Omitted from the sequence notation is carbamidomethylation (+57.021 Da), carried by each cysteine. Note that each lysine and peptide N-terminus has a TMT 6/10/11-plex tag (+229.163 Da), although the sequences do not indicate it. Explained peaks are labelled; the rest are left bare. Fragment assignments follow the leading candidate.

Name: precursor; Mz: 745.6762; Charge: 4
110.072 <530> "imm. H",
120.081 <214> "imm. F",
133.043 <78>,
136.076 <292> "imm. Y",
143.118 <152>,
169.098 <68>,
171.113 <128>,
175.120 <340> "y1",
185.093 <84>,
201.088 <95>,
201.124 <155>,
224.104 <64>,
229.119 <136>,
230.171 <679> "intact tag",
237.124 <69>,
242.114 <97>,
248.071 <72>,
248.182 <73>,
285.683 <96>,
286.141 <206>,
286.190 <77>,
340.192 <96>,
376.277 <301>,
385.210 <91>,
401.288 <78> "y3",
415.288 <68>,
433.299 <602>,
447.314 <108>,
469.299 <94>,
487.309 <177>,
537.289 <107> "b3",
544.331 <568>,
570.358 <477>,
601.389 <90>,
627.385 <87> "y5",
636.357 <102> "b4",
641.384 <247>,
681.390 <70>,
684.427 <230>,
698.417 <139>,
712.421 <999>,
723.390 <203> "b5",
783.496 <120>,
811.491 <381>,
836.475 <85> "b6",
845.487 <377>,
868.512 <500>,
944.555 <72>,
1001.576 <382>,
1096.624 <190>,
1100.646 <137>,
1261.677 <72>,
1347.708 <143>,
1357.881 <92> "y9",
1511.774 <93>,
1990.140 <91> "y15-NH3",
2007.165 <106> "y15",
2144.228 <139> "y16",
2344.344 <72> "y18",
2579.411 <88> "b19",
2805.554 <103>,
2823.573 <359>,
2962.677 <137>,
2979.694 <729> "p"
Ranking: {"GSYVSIHSSGFRDFLLKPELLR": 0.90}
PTMs: only the fixed ones; Share of listed intensity explained: 31%; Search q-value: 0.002; Precursor neutral mass: 2978.676 Da

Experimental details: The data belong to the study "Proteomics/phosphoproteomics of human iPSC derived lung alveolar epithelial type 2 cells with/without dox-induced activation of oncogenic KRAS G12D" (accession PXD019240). The material is from Homo sapiens. Sample conditions: strain: iPSC line with NKX2-1 GFP and SFTPC tdTomato reporters; material: iPSC-derived alveolar epithelial type 2 cells; genotype: doxycycline-inducible KRAS G12D in AAVS1; extract: whole proteome; tmt mix: doxycycline vs vehicle. Enzyme: trypsin. The spectra were recorded on Q Exactive HF-X. Fragment m/z values are singly charged equivalents where a charge could be assigned, and as recorded otherwise.